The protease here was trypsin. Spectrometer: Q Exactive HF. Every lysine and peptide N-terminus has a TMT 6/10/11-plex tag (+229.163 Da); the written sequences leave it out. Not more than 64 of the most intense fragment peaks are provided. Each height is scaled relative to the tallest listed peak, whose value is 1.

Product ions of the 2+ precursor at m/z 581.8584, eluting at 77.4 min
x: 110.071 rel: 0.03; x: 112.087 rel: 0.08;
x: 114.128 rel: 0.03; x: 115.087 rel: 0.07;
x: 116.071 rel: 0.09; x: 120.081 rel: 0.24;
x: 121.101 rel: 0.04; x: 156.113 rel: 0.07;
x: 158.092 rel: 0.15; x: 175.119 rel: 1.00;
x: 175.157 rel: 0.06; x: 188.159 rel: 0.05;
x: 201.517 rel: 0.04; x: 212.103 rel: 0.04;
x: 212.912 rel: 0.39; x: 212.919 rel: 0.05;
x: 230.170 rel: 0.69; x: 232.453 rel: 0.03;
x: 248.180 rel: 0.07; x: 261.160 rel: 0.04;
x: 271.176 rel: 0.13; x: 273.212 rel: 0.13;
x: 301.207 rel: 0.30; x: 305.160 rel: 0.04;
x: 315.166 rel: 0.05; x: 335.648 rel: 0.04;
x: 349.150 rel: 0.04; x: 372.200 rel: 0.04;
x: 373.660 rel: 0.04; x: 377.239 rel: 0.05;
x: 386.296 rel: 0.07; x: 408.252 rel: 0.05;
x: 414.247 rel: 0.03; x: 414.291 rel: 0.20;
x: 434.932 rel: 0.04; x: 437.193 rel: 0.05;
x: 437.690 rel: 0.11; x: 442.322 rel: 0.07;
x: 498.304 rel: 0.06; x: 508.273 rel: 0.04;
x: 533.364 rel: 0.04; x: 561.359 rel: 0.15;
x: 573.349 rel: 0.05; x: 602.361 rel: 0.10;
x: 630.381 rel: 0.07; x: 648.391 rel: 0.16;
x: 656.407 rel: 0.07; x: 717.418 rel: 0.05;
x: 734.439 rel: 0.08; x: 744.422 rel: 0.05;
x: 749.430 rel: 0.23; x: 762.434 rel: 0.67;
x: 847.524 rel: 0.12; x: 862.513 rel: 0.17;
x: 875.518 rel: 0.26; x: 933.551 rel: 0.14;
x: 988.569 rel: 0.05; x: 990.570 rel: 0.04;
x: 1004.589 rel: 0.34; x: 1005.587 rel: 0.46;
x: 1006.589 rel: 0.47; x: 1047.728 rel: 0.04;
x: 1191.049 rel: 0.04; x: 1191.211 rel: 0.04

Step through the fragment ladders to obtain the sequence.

Precursor m/z 581.8584 at 2+ works out to 1161.702 Da neutral mass.

y fragments, read from the C-terminus, starting with one water and one proton (19.018):
y1 175.119: +156.101 = R
y(n) 602.361: +427.242 = a gap of unknown composition
y(n) 749.430: +147.069 = F
y(n) 862.513: +113.083 = L/I
The whole peptide (MH+) lies 300.20 above the last y ion, matching A with the terminal +229.16

Series: b; read from: N-terminus; start: a proton (1.007):
b1 301.207: +300.200 = A with the terminal +229.16
b2 414.291: +113.084 = L/I
b3 561.359: +147.068 = F
b4 648.391: +87.032 = S
b5 762.434: +114.043 = N
b6 875.518: +113.084 = L/I
Subtract the last b ion from the whole peptide (MH+, less water): 269.18 = tentatively L/I + R, order unknown

From b 875.518, y 175.119 and the neutral mass: 113.08 = L/I

Result: ALFSNLLR, 1161.707 Da (calculated). The steps do not tell L from I, so the letters chosen there are not shown by the ladders.

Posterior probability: 0.99
Assignments: {"Imm-R-NH3": 112.087, "Imm-F": 120.081, "y1-NH3": 158.092, "y1": 175.119, "cleaved tag": 230.170, "int LF": 261.160, "y2-NH3": 271.176, "a1": 273.212, "b1": 301.207, "int SNL": 315.166, "int FSN": 349.150, "a2": 386.296, "b2": 414.291, "y4-NH3": 498.304, "a3": 533.364, "b3": 561.359, "precursor-NH3²⁺": 573.349, "y5": 602.361, "b4-H2O": 630.381, "b4": 648.391, "a5": 734.439, "b5-H2O": 744.422, "y6": 749.430, "b5": 762.434, "a6": 847.524, "y7": 862.513, "b6": 875.518}